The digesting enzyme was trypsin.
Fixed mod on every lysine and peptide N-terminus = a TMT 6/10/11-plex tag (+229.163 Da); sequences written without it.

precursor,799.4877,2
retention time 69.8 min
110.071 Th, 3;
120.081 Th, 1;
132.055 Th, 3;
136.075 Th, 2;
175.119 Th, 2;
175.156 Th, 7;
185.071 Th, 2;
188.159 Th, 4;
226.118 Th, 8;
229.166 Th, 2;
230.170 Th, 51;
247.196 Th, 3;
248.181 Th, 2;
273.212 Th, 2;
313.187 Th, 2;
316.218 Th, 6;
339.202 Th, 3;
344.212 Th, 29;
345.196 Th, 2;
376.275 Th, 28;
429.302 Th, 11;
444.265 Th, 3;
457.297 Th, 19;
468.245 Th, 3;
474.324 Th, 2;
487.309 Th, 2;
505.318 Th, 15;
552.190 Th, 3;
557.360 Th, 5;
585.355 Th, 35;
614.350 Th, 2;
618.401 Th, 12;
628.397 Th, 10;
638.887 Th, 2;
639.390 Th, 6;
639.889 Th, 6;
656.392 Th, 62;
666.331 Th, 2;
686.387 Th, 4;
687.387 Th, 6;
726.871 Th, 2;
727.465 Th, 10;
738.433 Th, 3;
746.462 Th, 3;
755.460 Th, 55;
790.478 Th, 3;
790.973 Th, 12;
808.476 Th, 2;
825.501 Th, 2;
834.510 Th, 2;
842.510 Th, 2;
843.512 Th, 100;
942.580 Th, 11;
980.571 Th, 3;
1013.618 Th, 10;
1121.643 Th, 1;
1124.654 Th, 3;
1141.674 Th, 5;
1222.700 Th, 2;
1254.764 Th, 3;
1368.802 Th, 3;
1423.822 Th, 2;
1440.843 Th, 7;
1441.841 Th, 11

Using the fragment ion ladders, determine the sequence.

Precursor neutral mass is 1596.961 Da (m/z 799.4877, charge state 2+).

y series | from C-terminus | start H2O + H+ (19.018):
y1 376.275: +357.257 = K(+229.16)
y2 505.318: +129.043 = E
y3 618.401: +113.083 = L/I
y4 746.462: +128.061 = Q
y5 843.512: +97.050 = P
y6 942.580: +99.068 = V
y7 1013.618: +71.038 = A
y8 1141.674: +128.056 = Q
y9 1254.764: +113.090 = L/I
Delta (MH+ - last y): 343.20 = N with the terminal +229.16

b ions read from the N-terminal end; the starting point is a proton (1.007):
b1 344.212: +343.205 = N with the terminal +229.16
b2 457.297: +113.085 = L/I
b3 585.355: +128.058 = Q
b4 656.392: +71.037 = A
b5 755.460: +99.068 = V
b7 980.571: +225.111 = a gap consistent with P + Q
b9 1222.700: +242.129 = a gap consistent with E + L/I
Last b ion to whole peptide (MH+, less water): 357.26 = K(+229.16)

NLQAVPQIEK, calculated mass 1596.960 Da, is the peptide that was matched. The steps do not tell L from I, so the letters chosen there are not shown by the ladders.

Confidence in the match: 99%
Fragment assignments:
ion	m/z
PQ internal	226.12
cleaved tag	230.17
LQA internal	313.19
a1+	316.22
PQI internal	339.20
b1+	344.21
y1+	376.28
a2+	429.30
b2+	457.30
PQIE internal	468.25
y2-H2O+	487.31
y2+	505.32
a3+	557.36
b3+	585.36
y3+	618.40
a4+	628.40
b4+	656.39
a5+	727.47
b5-NH3+	738.43
y4+	746.46
b5+	755.46
p-H2O++	790.48
p-NH3++	790.97
y5-H2O+	825.50
y5+	843.51
y6+	942.58
b7+	980.57
y7+	1013.62
y8-NH3+	1124.65
y8+	1141.67
b9+	1222.70
y9+	1254.76